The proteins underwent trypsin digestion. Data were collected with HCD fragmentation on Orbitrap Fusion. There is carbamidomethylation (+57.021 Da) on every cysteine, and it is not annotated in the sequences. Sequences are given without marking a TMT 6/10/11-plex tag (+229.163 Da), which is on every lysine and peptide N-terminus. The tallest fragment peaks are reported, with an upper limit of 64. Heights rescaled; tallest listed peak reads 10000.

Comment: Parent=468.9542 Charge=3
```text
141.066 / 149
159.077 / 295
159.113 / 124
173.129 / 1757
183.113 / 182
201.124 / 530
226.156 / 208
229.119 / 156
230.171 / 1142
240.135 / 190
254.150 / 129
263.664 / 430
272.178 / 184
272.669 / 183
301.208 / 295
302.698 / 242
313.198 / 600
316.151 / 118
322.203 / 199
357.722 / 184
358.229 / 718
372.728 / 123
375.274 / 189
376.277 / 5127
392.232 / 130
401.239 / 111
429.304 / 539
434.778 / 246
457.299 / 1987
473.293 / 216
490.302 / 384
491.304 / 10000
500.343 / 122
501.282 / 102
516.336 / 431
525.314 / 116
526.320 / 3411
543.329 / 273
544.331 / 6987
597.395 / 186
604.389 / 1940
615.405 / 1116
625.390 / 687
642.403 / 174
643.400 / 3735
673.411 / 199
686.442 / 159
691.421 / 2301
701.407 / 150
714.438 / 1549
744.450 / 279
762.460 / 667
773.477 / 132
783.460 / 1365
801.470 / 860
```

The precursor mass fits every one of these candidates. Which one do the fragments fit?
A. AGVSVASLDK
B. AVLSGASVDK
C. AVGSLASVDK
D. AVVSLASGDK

A - AGVSVASLDK.

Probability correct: 0.99
Assigned peaks: internal AS-H2O 141.066, internal AS 159.077, internal SL-CO 173.129, internal SL-H2O 183.113, internal SL 201.124, internal LD 229.119, tag ion 230.171, b1 301.208, y3^2 302.698, internal SLD 316.151, b2 358.229, y5-H2O^2 372.728, y1 376.277, a3 429.304, b3 457.299, y2-H2O 473.293, y2 491.304, a4 516.336, b4-H2O 526.320, b4 544.331, y3 604.389, a5 615.405, b5-H2O 625.390, b5 643.400, y4-H2O 673.411, a6 686.442, y4 691.421, b6 714.438, y5-H2O 744.450, y5 762.460, a7 773.477, b7-H2O 783.460, b7 801.470